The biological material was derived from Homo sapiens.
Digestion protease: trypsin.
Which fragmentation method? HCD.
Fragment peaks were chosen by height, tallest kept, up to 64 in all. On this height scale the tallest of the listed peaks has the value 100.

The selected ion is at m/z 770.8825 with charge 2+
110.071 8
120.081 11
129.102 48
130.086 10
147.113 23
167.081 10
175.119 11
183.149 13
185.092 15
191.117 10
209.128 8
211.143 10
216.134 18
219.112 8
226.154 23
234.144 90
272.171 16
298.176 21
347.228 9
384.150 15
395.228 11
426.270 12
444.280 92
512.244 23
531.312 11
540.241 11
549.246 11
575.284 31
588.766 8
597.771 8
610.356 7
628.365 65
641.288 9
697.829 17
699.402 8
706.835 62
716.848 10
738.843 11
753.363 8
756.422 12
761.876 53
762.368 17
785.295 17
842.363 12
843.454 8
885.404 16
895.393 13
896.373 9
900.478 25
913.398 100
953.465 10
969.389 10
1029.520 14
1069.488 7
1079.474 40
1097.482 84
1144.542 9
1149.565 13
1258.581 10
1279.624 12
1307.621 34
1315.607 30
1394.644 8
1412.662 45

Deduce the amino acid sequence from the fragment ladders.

The neutral mass calculated from the precursor m/z 770.8825 and charge 2+ is 1539.750 Da.

The y-ion series, read from the C-terminus, with a start of 19.018 (water plus a proton):
y1 147.113: +128.095 = K
y2 234.144: +87.031 = S
y3 347.228: +113.084 = L/I
y4 444.280: +97.052 = P
y5 531.312: +87.032 = S
y6 628.365: +97.053 = P
y7 699.402: +71.037 = A
y8 756.422: +57.020 = G
y9 843.454: +87.032 = S
y10 900.478: +57.024 = G
y11 1029.520: +129.042 = E
y12 1144.542: +115.022 = a mass that would fit D
y13 1258.581: +114.039 = N
y14 1315.607: +57.026 = G
y15 1412.662: +97.055 = P
Remainder from the last y ion to MH+: 128.10 = K

Stepping through the b ions from the N-terminus, beginning from a proton (1.007):
b2 226.154: +225.147 = perhaps K + P (order unknown)
b? 512.244: +286.090 = unidentified residues
b? 641.288: +129.044 = E
b? 842.363: +201.075 = perhaps N + S (order unknown)
b? 913.398: +71.035 = A
b? 1097.482: +184.084 = perhaps P + S (order unknown)
b? 1307.621: +210.139 = perhaps L/I + P (order unknown)
b? 1394.644: +87.023 = S
(MH+ - H2O) less the final b ion: 128.10 = K

These steps get as far as KPGN[115.022 Da]EGSGAPSPLSK, leaving the gaps open. Mass does not tell L from I, so L stands for either.

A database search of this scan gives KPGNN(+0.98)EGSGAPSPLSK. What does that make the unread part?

115.022: N(+0.98), 115.027 by calculation
Its calculated mass is 1539.753 Da, and the precursor gives 1539.750.

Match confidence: 0.95
Fragment assignments: 913.398 b(10); 444.280 y(4); 234.144 y(2); 1097.482 b(12); 628.365 y(6); 706.835 y(15)^2; 761.876 prec-18^2; 129.102 y(1)-18; 1412.662 y(15); 1079.474 b(12)-18; 1307.621 b(14); 1315.607 y(14); 900.478 y(10); 226.154 b(2); 147.113 y(1); 512.244 b(5); 298.176 int(SPL); 216.134 y(2)-18; 762.368 prec-17^2; 697.829 b(15)^2; 885.404 a(10); 185.092 int(PS); 384.150 int(PGNN(+0.98)); 1029.520 y(11); 895.393 b(10)-18; 183.149 int(PL-28); 756.422 y(8); 842.363 b(9); 1279.624 a(14); 426.270 y(4)-18; 395.228 int(PSPL); 549.246 b(12)^2; 531.312 y(5); 540.241 b(12)-18^2; 167.081 int(PS-18); 1258.581 y(13); 211.143 int(PL); 130.086 y(1)-17; 641.288 b(6); 1144.542 y(12); 896.373 b(10)-17; 347.228 y(3); 588.766 b(13)-18^2; 209.128 b(2)-17; 597.771 b(13)^2; 699.402 y(7); 843.454 y(9); 1394.644 b(15); 610.356 y(6)-18; 1069.488 a(12)